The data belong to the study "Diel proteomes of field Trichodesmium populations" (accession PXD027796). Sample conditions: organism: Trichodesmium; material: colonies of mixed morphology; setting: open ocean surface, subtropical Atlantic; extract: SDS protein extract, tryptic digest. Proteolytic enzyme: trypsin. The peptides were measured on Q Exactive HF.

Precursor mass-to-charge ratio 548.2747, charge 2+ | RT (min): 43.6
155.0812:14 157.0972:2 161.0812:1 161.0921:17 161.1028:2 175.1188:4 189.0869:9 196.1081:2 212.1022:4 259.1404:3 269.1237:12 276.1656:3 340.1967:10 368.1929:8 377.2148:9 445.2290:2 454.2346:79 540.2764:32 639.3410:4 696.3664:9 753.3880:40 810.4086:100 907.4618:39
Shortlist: {"TSPGGGVYTTR": "99%"}
PTMs: none; Elemental formula: C46H74N14O17; Mass error: -0.7 ppm; Backbone bonds with an ion: 9 of 10; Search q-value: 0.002; Precursor neutral mass: 1094.535 Da; Peptide ends: one end was not made by the enzyme; Order taken from the database: T1-S2
Annotated peaks:
| m/z | ion |
|---|---|
| 810.41 | y8 |
| 454.23 | y9++ |
| 753.39 | y7 |
| 907.46 | y9 |
| 540.28 | y4 |
| 161.09 | a2 |
| 155.08 | internal-PG |
| 269.12 | internal-PGGG |
| 696.37 | y6 |
| 189.09 | b2 |
| 377.21 | y3 |
| 368.19 | y7-H2O++ |
| 175.12 | y1 |
| 639.34 | y5 |
| 212.10 | internal-PGG |
| 259.14 | y2-NH3 |
| 276.17 | y2 |
| 445.23 | y9-H2O++ |
| 157.10 | internal-GV |